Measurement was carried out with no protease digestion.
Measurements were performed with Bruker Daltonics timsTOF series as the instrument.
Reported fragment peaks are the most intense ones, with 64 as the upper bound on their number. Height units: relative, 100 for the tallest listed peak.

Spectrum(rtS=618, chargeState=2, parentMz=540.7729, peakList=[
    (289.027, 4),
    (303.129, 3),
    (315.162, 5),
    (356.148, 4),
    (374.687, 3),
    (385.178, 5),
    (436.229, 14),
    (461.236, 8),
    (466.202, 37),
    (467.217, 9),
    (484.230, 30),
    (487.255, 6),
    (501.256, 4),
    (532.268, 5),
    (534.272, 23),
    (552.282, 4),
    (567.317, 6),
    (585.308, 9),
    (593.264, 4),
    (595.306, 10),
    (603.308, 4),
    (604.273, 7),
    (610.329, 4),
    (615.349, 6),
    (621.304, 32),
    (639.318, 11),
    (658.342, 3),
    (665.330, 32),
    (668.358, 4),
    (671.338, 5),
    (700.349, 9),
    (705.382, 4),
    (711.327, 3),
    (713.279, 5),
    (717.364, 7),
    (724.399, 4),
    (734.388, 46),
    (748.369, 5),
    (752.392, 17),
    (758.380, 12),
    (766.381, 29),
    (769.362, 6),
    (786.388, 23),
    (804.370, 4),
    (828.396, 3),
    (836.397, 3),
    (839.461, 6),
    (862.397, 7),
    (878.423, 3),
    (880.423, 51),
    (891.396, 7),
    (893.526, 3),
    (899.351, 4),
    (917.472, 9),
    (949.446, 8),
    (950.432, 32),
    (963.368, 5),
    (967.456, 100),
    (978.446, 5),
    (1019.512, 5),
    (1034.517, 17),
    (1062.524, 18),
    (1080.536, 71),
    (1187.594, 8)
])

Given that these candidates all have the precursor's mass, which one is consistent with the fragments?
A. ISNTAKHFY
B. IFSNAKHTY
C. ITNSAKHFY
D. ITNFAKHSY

A, peptide ISNTAKHFY. Totals of matched b and y ions: 10 for A, 2 for B, 7 for C and 4 for D.

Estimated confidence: almost certain
Ions assigned: 303.129 SNT internal; 315.162 b3+; 374.687 y6-H2O++; 466.202 y3+; 484.230 y8++; 487.255 b5+; 532.268 precursor-NH3++; 615.349 b6+; 665.330 y5+; 724.399 a7+; 734.388 b7-H2O+; 748.369 y6-H2O+; 752.392 b7+; 766.381 y6+; 862.397 y7-H2O+; 880.423 y7+; 949.446 y8-H2O+; 950.432 y8-NH3+; 967.456 y8+; 1080.536 precursor+